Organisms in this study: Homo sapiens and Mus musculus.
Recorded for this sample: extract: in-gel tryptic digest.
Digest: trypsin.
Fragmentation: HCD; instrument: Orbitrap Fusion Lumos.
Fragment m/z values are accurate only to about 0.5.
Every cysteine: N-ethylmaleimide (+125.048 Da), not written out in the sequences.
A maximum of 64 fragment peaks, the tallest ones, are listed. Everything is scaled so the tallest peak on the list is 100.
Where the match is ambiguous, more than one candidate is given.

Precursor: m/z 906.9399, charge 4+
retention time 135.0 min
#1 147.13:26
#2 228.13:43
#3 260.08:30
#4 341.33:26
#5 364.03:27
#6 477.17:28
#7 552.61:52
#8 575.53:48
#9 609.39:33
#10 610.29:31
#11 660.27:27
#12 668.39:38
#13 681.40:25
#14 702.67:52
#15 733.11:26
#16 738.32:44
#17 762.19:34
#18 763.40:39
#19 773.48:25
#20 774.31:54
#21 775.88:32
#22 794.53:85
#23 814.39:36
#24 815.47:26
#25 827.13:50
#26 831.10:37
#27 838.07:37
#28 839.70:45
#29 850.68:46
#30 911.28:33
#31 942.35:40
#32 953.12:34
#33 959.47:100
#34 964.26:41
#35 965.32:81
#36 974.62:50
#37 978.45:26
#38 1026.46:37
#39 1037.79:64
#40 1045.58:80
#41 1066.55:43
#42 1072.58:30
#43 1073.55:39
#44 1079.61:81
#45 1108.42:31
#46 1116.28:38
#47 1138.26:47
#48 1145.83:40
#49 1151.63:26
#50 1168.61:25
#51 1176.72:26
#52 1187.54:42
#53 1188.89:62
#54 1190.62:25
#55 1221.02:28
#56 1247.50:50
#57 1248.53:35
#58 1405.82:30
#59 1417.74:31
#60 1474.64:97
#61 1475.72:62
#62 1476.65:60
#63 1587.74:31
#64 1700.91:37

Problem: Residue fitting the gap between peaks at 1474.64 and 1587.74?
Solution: Here the gap is 113.10, a match for leucine or isoleucine (L/I) with its residue mass of 113.08.

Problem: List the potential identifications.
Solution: KLDTNSDGQLDFSEFLNLIGGLAMACHDSFLK
Conf.: high, 99%

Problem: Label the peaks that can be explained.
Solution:
y1 147.13
y2 260.08
y4-NH3 477.17
y5 609.39
b7 774.31
b14++ 775.88
y14++ 794.53
b8-NH3 814.39
b9 959.47
y7 974.62
y8 1045.58
b10 1072.58
b29+++ 1073.55
b11 1187.54
y10 1247.50
y10 13C 1248.53
y12 1417.74
y13 1474.64
y13 13C 1475.72
y14 1587.74
y15 1700.91

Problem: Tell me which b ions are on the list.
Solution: b7, b9, b10, b11, b14 and b29.

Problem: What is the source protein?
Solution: Protein S100-A11 (S100A11, P31949, Homo sapiens), residues 66 to 97.